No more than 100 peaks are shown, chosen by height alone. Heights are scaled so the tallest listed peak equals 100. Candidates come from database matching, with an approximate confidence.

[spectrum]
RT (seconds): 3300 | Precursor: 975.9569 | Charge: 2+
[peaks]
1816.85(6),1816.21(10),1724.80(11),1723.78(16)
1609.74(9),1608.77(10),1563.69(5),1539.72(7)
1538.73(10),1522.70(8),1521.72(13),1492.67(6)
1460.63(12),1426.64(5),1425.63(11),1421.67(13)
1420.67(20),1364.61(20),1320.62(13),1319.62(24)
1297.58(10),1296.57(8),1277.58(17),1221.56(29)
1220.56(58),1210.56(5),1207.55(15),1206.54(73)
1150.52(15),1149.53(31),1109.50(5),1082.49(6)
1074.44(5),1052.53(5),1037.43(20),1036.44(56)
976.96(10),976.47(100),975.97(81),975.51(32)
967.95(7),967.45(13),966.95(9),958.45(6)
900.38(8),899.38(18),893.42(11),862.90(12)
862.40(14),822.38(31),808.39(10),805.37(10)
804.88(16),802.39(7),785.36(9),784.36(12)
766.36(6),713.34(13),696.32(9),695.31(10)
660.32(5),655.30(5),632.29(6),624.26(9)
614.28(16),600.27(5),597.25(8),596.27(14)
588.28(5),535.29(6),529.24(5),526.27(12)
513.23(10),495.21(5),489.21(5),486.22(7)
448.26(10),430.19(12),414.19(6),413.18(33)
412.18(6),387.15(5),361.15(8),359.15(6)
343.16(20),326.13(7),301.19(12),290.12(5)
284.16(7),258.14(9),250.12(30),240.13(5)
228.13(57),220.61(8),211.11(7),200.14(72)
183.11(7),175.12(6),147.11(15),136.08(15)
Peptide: NLDSTTVAIHDEEIYCK
Certainty: near certain
Calculated mass: 1949.9041 Da
Precursor error: -2.5 ppm
Explained intensity: 53%
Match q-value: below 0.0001
Organism: Homo sapiens
What each peak is: [(200.14, "a2"), (1220.56, "y10"), (228.13, "b2"), (1036.44, "y8"), (413.18, "y3"), (1149.53, "y9"), (250.12, "y2"), (1221.56, "y10 M+1"), (1319.62, "y11"), (1420.67, "y12"), (343.16, "b3"), (899.38, "y7"), (1723.78, "y15"), (614.28, "b6-H2O"), (804.88, "y14(2+)"), (1150.52, "y9 M+1"), (147.11, "y1"), (136.08, "immonium Y"), (862.40, "y15(2+)"), (1421.67, "y12 M+1"), (1320.62, "y11 M+1"), (1521.72, "y13"), (967.45, "precursor-NH3(2+)"), (713.34, "b7-H2O"), (862.90, "y15(2+) M+1"), (784.36, "y6"), (526.27, "y4"), (430.19, "b4"), (1425.63, "b13"), (805.37, "y14(2+) M+1"), (1538.73, "b14"), (513.23, "b5-H2O"), (1608.77, "y14"), (966.95, "precursor-H2O(2+)"), (785.36, "y6 M+1"), (900.38, "y7 M+1"), (967.95, "precursor-NH3(2+) M+1"), (211.11, "b2-NH3"), (326.13, "b3-NH3"), (802.39, "b8"), (412.18, "b4-H2O"), (414.19, "y3 M+1"), (632.29, "b6"), (1052.53, "b10"), (660.32, "y11(2+)"), (655.30, "y5"), (1426.64, "b13 M+1"), (495.21, "internal IHDE")]

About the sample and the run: The sample derives from Homo sapiens. The protease here was trypsin. Mass spectrometer: Q Exactive HF-X. Fragmentation method: HCD.